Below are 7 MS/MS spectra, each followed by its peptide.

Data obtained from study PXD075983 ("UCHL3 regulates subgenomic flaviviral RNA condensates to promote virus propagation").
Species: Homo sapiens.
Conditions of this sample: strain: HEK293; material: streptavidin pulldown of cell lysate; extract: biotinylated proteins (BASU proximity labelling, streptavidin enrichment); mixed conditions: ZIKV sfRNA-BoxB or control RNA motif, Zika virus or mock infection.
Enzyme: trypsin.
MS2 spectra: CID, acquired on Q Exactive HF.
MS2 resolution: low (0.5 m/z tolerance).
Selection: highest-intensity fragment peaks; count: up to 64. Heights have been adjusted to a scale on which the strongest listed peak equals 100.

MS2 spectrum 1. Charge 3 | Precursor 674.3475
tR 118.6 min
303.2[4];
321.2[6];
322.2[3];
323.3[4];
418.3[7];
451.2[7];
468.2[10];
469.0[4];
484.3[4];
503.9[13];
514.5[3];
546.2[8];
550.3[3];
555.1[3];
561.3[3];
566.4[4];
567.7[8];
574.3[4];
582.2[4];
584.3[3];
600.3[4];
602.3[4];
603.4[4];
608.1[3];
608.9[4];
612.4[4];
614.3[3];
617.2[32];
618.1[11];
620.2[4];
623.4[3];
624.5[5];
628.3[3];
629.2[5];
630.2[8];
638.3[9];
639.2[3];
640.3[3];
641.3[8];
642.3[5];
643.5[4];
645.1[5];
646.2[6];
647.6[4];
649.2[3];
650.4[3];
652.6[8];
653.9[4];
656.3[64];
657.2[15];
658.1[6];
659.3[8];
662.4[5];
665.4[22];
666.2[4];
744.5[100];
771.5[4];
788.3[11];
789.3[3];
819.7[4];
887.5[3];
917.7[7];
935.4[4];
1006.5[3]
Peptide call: [TMTpro]-AMEEAVAQVLEQDQR
Confidence: highly likely, 90%
Modifications: a TMTpro tag on the N-terminus | Share of listed intensity explained: 17% | Cleavages seen: 6 of 14 | Taxon: Homo sapiens | Observed mass: 2020.021 Da
Annotated peaks:
303.2[4] <y_2>;
321.2[6] <unknown>;
322.2[3] <unknown>;
323.3[4] <unknown>;
418.3[7] <unknown>;
451.2[7] <unknown>;
468.2[10] <b_6++>;
469.0[4] <unknown>;
484.3[4] <unknown>;
503.9[13] <b_7++>;
514.5[3] <unknown>;
546.2[8] <y_4>;
550.3[3] <unknown>;
555.1[3] <unknown>;
561.3[3] <unknown>;
566.4[4] <unknown>;
567.7[8] <unknown>;
574.3[4] <unknown>;
582.2[4] <unknown>;
584.3[3] <unknown>;
600.3[4] <unknown>;
602.3[4] <unknown>;
603.4[4] <unknown>;
608.1[3] <unknown>;
608.9[4] <unknown>;
612.4[4] <unknown>;
614.3[3] <unknown>;
617.2[32] <b_9++>;
618.1[11] <unknown>;
620.2[4] <unknown>;
623.4[3] <unknown>;
624.5[5] <unknown>;
628.3[3] <unknown>;
629.2[5] <unknown>;
630.2[8] <unknown>;
638.3[9] <unknown>;
639.2[3] <unknown>;
640.3[3] <unknown>;
641.3[8] <unknown>;
642.3[5] <unknown>;
643.5[4] <unknown>;
645.1[5] <unknown>;
646.2[6] <unknown>;
647.6[4] <unknown>;
649.2[3] <unknown>;
650.4[3] <unknown>;
652.6[8] <unknown>;
653.9[4] <unknown>;
656.3[64] <unknown>;
657.2[15] <unknown>;
658.1[6] <unknown>;
659.3[8] <unknown>;
662.4[5] <unknown>;
665.4[22] <unknown>;
666.2[4] <unknown>;
744.5[100] <unknown>;
771.5[4] <unknown>;
788.3[11] <y_6>;
789.3[3] <y_6 13C>;
819.7[4] <unknown>;
887.5[3] <y_7>;
917.7[7] <unknown>;
935.4[4] <b_6>;
1006.5[3] <b_7>

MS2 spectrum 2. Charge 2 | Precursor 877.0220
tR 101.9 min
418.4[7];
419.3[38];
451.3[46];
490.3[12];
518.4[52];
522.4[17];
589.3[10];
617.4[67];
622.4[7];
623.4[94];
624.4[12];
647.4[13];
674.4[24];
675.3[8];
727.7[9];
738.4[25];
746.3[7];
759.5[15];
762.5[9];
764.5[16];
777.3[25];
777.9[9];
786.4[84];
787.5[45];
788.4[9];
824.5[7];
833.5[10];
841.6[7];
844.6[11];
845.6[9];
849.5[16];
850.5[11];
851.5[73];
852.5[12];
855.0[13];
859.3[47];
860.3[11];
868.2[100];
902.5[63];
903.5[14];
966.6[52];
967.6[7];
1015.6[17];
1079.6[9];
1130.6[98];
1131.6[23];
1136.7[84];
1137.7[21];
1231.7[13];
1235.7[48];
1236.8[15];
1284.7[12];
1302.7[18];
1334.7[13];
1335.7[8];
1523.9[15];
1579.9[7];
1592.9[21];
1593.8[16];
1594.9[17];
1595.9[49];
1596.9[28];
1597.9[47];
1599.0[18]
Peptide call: [TMTpro]-NVVGIDLDTAK[TMTpro]
Confidence: almost certain, 99%
Modifications: a TMTpro tag on the N-terminus and a TMTpro tag on K11 | Share of listed intensity explained: 65% | Cleavages seen: 10 of 10 | Taxon: Homo sapiens | Observed mass: 1752.029 Da
Annotated peaks:
418.4[7] <unknown>;
419.3[38] <b_1>;
451.3[46] <y_1>;
490.3[12] <a_2>;
518.4[52] <b_2>;
522.4[17] <y_2>;
589.3[10] <a_3>;
617.4[67] <b_3>;
622.4[7] <unknown>;
623.4[94] <y_3>;
624.4[12] <y_3 13C>;
647.4[13] <unknown>;
674.4[24] <b_4>;
675.3[8] <b_4 13C>;
727.7[9] <unknown>;
738.4[25] <y_4>;
746.3[7] <unknown>;
759.5[15] <unknown>;
762.5[9] <unknown>;
764.5[16] <unknown>;
777.3[25] <unknown>;
777.9[9] <unknown>;
786.4[84] <unknown>;
787.5[45] <unknown>;
788.4[9] <unknown>;
824.5[7] <unknown>;
833.5[10] <y_5-H2O>;
841.6[7] <unknown>;
844.6[11] <unknown>;
845.6[9] <unknown>;
849.5[16] <unknown>;
850.5[11] <unknown>;
851.5[73] <y_5>;
852.5[12] <y_5 13C>;
855.0[13] <unknown>;
859.3[47] <unknown>;
860.3[11] <unknown>;
868.2[100] <parent-H2O++>;
902.5[63] <b_6>;
903.5[14] <b_6 13C>;
966.6[52] <y_6>;
967.6[7] <y_6 13C>;
1015.6[17] <b_7>;
1079.6[9] <y_7>;
1130.6[98] <b_8>;
1131.6[23] <b_8 13C>;
1136.7[84] <y_8>;
1137.7[21] <y_8 13C>;
1231.7[13] <b_9>;
1235.7[48] <y_9>;
1236.8[15] <y_9 13C>;
1284.7[12] <b_10-H2O>;
1302.7[18] <b_10>;
1334.7[13] <y_10>;
1335.7[8] <y_10 13C>;
1523.9[15] <unknown>;
1579.9[7] <unknown>;
1592.9[21] <unknown>;
1593.8[16] <unknown>;
1594.9[17] <unknown>;
1595.9[49] <unknown>;
1596.9[28] <unknown>;
1597.9[47] <unknown>;
1599.0[18] <unknown>

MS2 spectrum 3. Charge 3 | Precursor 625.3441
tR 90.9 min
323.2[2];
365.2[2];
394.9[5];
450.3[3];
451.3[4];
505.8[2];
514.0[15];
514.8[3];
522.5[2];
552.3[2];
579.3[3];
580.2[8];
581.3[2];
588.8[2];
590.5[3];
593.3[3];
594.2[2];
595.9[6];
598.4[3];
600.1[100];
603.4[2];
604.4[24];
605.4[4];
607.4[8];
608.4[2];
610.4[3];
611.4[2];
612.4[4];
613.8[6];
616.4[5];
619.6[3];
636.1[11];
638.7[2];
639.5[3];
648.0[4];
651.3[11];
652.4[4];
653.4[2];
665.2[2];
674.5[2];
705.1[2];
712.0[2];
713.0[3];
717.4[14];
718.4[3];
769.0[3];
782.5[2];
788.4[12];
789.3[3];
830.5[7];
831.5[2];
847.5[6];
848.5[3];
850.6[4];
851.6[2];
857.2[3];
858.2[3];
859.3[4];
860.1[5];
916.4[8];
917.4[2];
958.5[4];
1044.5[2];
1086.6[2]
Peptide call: [TMTpro]-ALDLLQQHANQYR
Confidence: almost certain, 99%
Modifications: a TMTpro tag on the N-terminus | Share of listed intensity explained: 41% | Cleavages seen: 8 of 12 | Taxon: Homo sapiens | Observed mass: 1873.010 Da
Annotated peaks:
323.2[2] <unknown>;
365.2[2] <unknown>;
394.9[5] <unknown>;
450.3[3] <unknown>;
451.3[4] <unknown>;
505.8[2] <unknown>;
514.0[15] <y_8-H2O++ or y_8-NH3++>;
514.8[3] <unknown>;
522.5[2] <unknown>;
552.3[2] <unknown>;
579.3[3] <y_9++>;
580.2[8] <y_4>;
581.3[2] <y_4 13C>;
588.8[2] <unknown>;
590.5[3] <unknown>;
593.3[3] <unknown>;
594.2[2] <unknown>;
595.9[6] <unknown>;
598.4[3] <unknown>;
600.1[100] <unknown>;
603.4[2] <unknown>;
604.4[24] <b_3>;
605.4[4] <b_3 13C>;
607.4[8] <unknown>;
608.4[2] <unknown>;
610.4[3] <unknown>;
611.4[2] <unknown>;
612.4[4] <b_8++>;
613.8[6] <unknown>;
616.4[5] <unknown>;
619.6[3] <unknown>;
636.1[11] <y_10++>;
638.7[2] <unknown>;
639.5[3] <unknown>;
648.0[4] <b_9++>;
651.3[11] <y_5>;
652.4[4] <y_5 13C>;
653.4[2] <unknown>;
665.2[2] <unknown>;
674.5[2] <unknown>;
705.1[2] <unknown>;
712.0[2] <unknown>;
713.0[3] <unknown>;
717.4[14] <b_4>;
718.4[3] <b_4 13C>;
769.0[3] <b_11++>;
782.5[2] <unknown>;
788.4[12] <y_6>;
789.3[3] <y_6 13C>;
830.5[7] <b_5>;
831.5[2] <b_5 13C>;
847.5[6] <unknown>;
848.5[3] <unknown>;
850.6[4] <unknown>;
851.6[2] <unknown>;
857.2[3] <unknown>;
858.2[3] <unknown>;
859.3[4] <unknown>;
860.1[5] <unknown>;
916.4[8] <y_7>;
917.4[2] <y_7 13C>;
958.5[4] <b_6>;
1044.5[2] <y_8>;
1086.6[2] <b_7>

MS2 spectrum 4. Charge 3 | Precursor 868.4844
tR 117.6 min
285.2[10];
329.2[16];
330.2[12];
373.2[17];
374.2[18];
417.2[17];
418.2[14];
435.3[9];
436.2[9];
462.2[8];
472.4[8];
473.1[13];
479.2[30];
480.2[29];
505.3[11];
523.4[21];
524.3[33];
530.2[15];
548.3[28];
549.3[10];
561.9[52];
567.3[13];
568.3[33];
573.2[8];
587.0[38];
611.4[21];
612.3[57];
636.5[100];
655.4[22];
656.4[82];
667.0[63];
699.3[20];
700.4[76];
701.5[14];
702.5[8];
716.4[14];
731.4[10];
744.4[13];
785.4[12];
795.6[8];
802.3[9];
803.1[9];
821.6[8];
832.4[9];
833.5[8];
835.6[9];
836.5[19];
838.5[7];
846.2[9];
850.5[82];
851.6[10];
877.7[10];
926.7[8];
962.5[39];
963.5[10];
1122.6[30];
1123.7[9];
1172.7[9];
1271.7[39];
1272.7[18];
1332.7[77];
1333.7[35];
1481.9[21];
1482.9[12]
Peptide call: [TMTpro]-SLPVTC[Carbamidomethyl]PLVPIPSC[Carbamidomethyl]ETPK[TMTpro]
Confidence: highly likely, 90%
Modifications: a TMTpro tag on the N-terminus, carbamidomethylation on C6, carbamidomethylation on C14 and a TMTpro tag on K18 | Share of listed intensity explained: 42% | Cleavages seen: 6 of 17 | Taxon: Homo sapiens | Observed mass: 2602.431 Da
Annotated peaks:
285.2[10] <unknown>;
329.2[16] <unknown>;
330.2[12] <unknown>;
373.2[17] <unknown>;
374.2[18] <unknown>;
417.2[17] <unknown>;
418.2[14] <unknown>;
435.3[9] <unknown>;
436.2[9] <unknown>;
462.2[8] <unknown>;
472.4[8] <unknown>;
473.1[13] <unknown>;
479.2[30] <unknown>;
480.2[29] <unknown>;
505.3[11] <b_2>;
523.4[21] <unknown>;
524.3[33] <unknown>;
530.2[15] <unknown>;
548.3[28] <y_2>;
549.3[10] <y_2 13C>;
561.9[52] <y_7++>;
567.3[13] <unknown>;
568.3[33] <unknown>;
573.2[8] <unknown>;
587.0[38] <b_8++>;
611.4[21] <unknown>;
612.3[57] <unknown>;
636.5[100] <b_9++>;
655.4[22] <unknown>;
656.4[82] <unknown>;
667.0[63] <y_9++>;
699.3[20] <unknown>;
700.4[76] <unknown>;
701.5[14] <unknown>;
702.5[8] <unknown>;
716.4[14] <y_10++>;
731.4[10] <unknown>;
744.4[13] <unknown>;
785.4[12] <unknown>;
795.6[8] <unknown>;
802.3[9] <unknown>;
803.1[9] <unknown>;
821.6[8] <y_12++>;
832.4[9] <unknown>;
833.5[8] <unknown>;
835.6[9] <unknown>;
836.5[19] <unknown>;
838.5[7] <unknown>;
846.2[9] <unknown>;
850.5[82] <unknown>;
851.6[10] <unknown>;
877.7[10] <unknown>;
926.7[8] <unknown>;
962.5[39] <b_6>;
963.5[10] <b_6 13C>;
1122.6[30] <y_7>;
1123.7[9] <y_7 13C>;
1172.7[9] <b_8>;
1271.7[39] <b_9>;
1272.7[18] <b_9 13C>;
1332.7[77] <y_9>;
1333.7[35] <y_9 13C>;
1481.9[21] <b_11>;
1482.9[12] <b_11 13C>

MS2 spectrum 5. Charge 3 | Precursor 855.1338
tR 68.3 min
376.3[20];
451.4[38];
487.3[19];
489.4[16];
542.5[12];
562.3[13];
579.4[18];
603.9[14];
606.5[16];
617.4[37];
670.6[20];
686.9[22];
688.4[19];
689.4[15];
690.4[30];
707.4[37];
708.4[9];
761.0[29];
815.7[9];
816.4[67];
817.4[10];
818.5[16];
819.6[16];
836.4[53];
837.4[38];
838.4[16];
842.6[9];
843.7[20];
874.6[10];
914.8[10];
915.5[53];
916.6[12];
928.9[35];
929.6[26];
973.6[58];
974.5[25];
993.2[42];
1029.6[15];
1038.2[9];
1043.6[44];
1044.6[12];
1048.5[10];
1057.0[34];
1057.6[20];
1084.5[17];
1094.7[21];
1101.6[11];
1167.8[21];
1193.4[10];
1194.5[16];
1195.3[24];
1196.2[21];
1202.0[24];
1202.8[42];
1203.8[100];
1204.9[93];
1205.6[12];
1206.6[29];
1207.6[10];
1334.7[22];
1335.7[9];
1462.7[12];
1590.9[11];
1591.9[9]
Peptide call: [TMTpro]-ALQAQVQYQQQHEQQK[TMTpro]
Confidence: almost certain, 99%
Modifications: a TMTpro tag on the N-terminus and a TMTpro tag on K16 | Share of listed intensity explained: 59% | Cleavages seen: 15 of 15 | Taxon: Homo sapiens | Observed mass: 2562.380 Da
Annotated peaks:
376.3[20] <b_1>;
451.4[38] <y_1>;
487.3[19] <y_5++>;
489.4[16] <b_2>;
542.5[12] <unknown>;
562.3[13] <y_2-NH3>;
579.4[18] <y_2>;
603.9[14] <b_8++>;
606.5[16] <unknown>;
617.4[37] <b_3>;
670.6[20] <unknown>;
686.9[22] <unknown>;
688.4[19] <b_4>;
689.4[15] <unknown>;
690.4[30] <y_3-NH3>;
707.4[37] <y_3>;
708.4[9] <y_3 13C>;
761.0[29] <y_9++>;
815.7[9] <unknown>;
816.4[67] <b_5>;
817.4[10] <b_5 13C>;
818.5[16] <y_4-H2O>;
819.6[16] <unknown>;
836.4[53] <y_4>;
837.4[38] <unknown>;
838.4[16] <unknown>;
842.6[9] <unknown>;
843.7[20] <unknown>;
874.6[10] <y_11++>;
914.8[10] <unknown>;
915.5[53] <b_6>;
916.6[12] <b_6 13C>;
928.9[35] <b_13++>;
929.6[26] <unknown>;
973.6[58] <y_5>;
974.5[25] <y_5 13C>;
993.2[42] <b_14++>;
1029.6[15] <unknown>;
1038.2[9] <y_14++>;
1043.6[44] <b_7>;
1044.6[12] <b_7 13C>;
1048.5[10] <unknown>;
1057.0[34] <b_15++>;
1057.6[20] <unknown>;
1084.5[17] <y_6-NH3>;
1094.7[21] <y_15++>;
1101.6[11] <y_6>;
1167.8[21] <unknown>;
1193.4[10] <unknown>;
1194.5[16] <unknown>;
1195.3[24] <unknown>;
1196.2[21] <unknown>;
1202.0[24] <unknown>;
1202.8[42] <unknown>;
1203.8[100] <unknown>;
1204.9[93] <unknown>;
1205.6[12] <unknown>;
1206.6[29] <b_8>;
1207.6[10] <b_8 13C>;
1334.7[22] <b_9>;
1335.7[9] <b_9 13C>;
1462.7[12] <b_10>;
1590.9[11] <b_11>;
1591.9[9] <b_11 13C>

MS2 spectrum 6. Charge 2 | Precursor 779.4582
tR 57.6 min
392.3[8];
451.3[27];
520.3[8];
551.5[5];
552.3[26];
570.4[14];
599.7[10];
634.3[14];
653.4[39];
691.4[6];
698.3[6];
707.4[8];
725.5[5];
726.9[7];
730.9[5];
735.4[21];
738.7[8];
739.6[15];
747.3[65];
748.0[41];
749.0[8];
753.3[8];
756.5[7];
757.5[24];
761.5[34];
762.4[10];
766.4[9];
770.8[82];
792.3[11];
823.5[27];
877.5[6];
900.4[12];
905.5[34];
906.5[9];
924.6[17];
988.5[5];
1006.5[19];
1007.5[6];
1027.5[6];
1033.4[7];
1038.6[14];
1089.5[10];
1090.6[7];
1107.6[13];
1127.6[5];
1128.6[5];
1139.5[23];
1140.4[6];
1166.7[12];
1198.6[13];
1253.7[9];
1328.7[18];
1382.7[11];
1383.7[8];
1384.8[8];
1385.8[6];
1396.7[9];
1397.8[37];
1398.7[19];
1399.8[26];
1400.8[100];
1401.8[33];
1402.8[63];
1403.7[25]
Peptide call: [TMTpro]-SQNTGLTTK[TMTpro]
Confidence: almost certain, 99%
Modifications: a TMTpro tag on the N-terminus and a TMTpro tag on K9 | Share of listed intensity explained: 36% | Cleavages seen: 8 of 8 | Taxon: Homo sapiens | Observed mass: 1556.902 Da
Annotated peaks:
392.3[8] <b_1>;
451.3[27] <y_1>;
520.3[8] <b_2>;
551.5[5] <unknown>;
552.3[26] <y_2>;
570.4[14] <unknown>;
599.7[10] <unknown>;
634.3[14] <b_3>;
653.4[39] <y_3>;
691.4[6] <unknown>;
698.3[6] <unknown>;
707.4[8] <a_4>;
725.5[5] <unknown>;
726.9[7] <unknown>;
730.9[5] <unknown>;
735.4[21] <b_4>;
738.7[8] <unknown>;
739.6[15] <unknown>;
747.3[65] <unknown>;
748.0[41] <unknown>;
749.0[8] <unknown>;
753.3[8] <unknown>;
756.5[7] <unknown>;
757.5[24] <unknown>;
761.5[34] <unknown>;
762.4[10] <unknown>;
766.4[9] <y_4>;
770.8[82] <parent-H2O++>;
792.3[11] <b_5>;
823.5[27] <y_5>;
877.5[6] <a_6>;
900.4[12] <unknown>;
905.5[34] <b_6>;
906.5[9] <unknown>;
924.6[17] <y_6>;
988.5[5] <b_7-H2O>;
1006.5[19] <b_7>;
1007.5[6] <b_7 13C>;
1027.5[6] <unknown>;
1033.4[7] <unknown>;
1038.6[14] <y_7>;
1089.5[10] <b_8-H2O>;
1090.6[7] <unknown>;
1107.6[13] <b_8>;
1127.6[5] <unknown>;
1128.6[5] <unknown>;
1139.5[23] <unknown>;
1140.4[6] <unknown>;
1166.7[12] <y_8>;
1198.6[13] <unknown>;
1253.7[9] <unknown>;
1328.7[18] <unknown>;
1382.7[11] <unknown>;
1383.7[8] <unknown>;
1384.8[8] <unknown>;
1385.8[6] <unknown>;
1396.7[9] <unknown>;
1397.8[37] <unknown>;
1398.7[19] <unknown>;
1399.8[26] <unknown>;
1400.8[100] <unknown>;
1401.8[33] <unknown>;
1402.8[63] <unknown>;
1403.7[25] <unknown>

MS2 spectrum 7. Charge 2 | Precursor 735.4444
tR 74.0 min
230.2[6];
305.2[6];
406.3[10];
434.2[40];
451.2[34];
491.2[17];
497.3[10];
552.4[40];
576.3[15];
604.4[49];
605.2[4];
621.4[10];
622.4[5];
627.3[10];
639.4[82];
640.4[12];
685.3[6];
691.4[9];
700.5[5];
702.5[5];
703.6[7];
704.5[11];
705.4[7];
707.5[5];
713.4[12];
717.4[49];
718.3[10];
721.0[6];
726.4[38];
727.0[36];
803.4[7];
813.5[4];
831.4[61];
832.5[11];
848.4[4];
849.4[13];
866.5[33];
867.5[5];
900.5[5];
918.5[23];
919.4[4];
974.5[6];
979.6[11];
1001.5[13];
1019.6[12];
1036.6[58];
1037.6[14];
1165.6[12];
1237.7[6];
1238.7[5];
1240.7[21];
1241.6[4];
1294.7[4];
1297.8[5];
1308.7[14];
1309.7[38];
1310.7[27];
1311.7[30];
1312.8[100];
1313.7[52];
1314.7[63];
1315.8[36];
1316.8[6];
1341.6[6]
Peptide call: [TMTpro]-EGLQVSTK[TMTpro]
Confidence: almost certain, 99%
Modifications: a TMTpro tag on the N-terminus and a TMTpro tag on K8 | Share of listed intensity explained: 50% | Cleavages seen: 6 of 7 | Taxon: Homo sapiens | Observed mass: 1468.874 Da
Annotated peaks:
230.2[6] <unknown>;
305.2[6] <unknown>;
406.3[10] <a_1>;
434.2[40] <b_1>;
451.2[34] <y_1>;
491.2[17] <b_2>;
497.3[10] <unknown>;
552.4[40] <y_2>;
576.3[15] <a_3>;
604.4[49] <b_3>;
605.2[4] <b_3 13C>;
621.4[10] <y_3-H2O>;
622.4[5] <unknown>;
627.3[10] <unknown>;
639.4[82] <y_3>;
640.4[12] <y_3 13C>;
685.3[6] <unknown>;
691.4[9] <unknown>;
700.5[5] <unknown>;
702.5[5] <unknown>;
703.6[7] <unknown>;
704.5[11] <unknown>;
705.4[7] <unknown>;
707.5[5] <unknown>;
713.4[12] <unknown>;
717.4[49] <unknown>;
718.3[10] <unknown>;
721.0[6] <unknown>;
726.4[38] <parent-H2O++>;
727.0[36] <unknown>;
803.4[7] <a_5>;
813.5[4] <b_5-H2O>;
831.4[61] <b_5>;
832.5[11] <b_5 13C>;
848.4[4] <y_5-H2O>;
849.4[13] <y_5-NH3>;
866.5[33] <y_5>;
867.5[5] <y_5 13C>;
900.5[5] <b_6-H2O>;
918.5[23] <b_6>;
919.4[4] <b_6 13C>;
974.5[6] <unknown>;
979.6[11] <y_6>;
1001.5[13] <b_7-H2O>;
1019.6[12] <b_7>;
1036.6[58] <y_7>;
1037.6[14] <y_7 13C>;
1165.6[12] <unknown>;
1237.7[6] <unknown>;
1238.7[5] <unknown>;
1240.7[21] <unknown>;
1241.6[4] <unknown>;
1294.7[4] <unknown>;
1297.8[5] <unknown>;
1308.7[14] <unknown>;
1309.7[38] <unknown>;
1310.7[27] <unknown>;
1311.7[30] <unknown>;
1312.8[100] <unknown>;
1313.7[52] <unknown>;
1314.7[63] <unknown>;
1315.8[36] <unknown>;
1316.8[6] <unknown>;
1341.6[6] <unknown>